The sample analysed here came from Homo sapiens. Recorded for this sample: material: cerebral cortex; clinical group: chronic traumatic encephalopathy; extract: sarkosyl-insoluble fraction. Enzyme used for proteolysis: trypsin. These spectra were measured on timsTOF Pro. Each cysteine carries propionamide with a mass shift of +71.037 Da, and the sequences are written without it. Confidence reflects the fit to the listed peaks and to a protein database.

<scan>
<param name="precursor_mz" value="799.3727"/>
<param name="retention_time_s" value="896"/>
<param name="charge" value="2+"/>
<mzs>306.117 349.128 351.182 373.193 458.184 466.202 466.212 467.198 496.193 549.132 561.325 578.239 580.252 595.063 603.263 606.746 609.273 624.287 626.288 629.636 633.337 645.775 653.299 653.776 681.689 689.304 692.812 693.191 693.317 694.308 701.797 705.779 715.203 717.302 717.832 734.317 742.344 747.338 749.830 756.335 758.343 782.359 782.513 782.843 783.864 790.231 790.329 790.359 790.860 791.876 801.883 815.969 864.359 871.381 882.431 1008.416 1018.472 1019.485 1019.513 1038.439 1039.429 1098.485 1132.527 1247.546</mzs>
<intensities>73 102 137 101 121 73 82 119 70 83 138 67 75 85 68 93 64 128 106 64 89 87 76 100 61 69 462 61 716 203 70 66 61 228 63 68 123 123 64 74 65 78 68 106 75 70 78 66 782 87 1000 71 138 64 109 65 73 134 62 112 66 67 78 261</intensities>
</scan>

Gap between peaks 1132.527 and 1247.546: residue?
Observed difference: 115.019. Matching residue: aspartate (D). Residue mass: 115.027.

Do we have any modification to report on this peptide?
No modifications to list.

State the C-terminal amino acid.
Arginine, symbol R.

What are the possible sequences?
NVHDNHFCAVNTR
Match probability: 99%

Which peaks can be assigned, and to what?
ion	m/z
y8	1018.472
y9	1132.527
y10	1247.546
y10^2	624.287
y11^2	692.812
y12^2	742.344
b3	351.182
b4	466.202
b5	580.252
b6	717.302
b7	864.359
b8	1038.439
prec-H2O^2	790.359
prec-NH3^2	790.860
y11^2+i	693.317

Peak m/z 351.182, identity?
The peak at m/z 351.182 belongs to b3, i.e. the first 3 residues (NVH), charge 1+.

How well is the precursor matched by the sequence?
m/z calculated: 799.3681. Resulting error: +5.8 ppm.

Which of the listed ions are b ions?
b3, b4, b5, b6, b7 and b8.

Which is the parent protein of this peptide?
Coronin-2B (CORO2B, Q9UQ03), residues 39 to 51.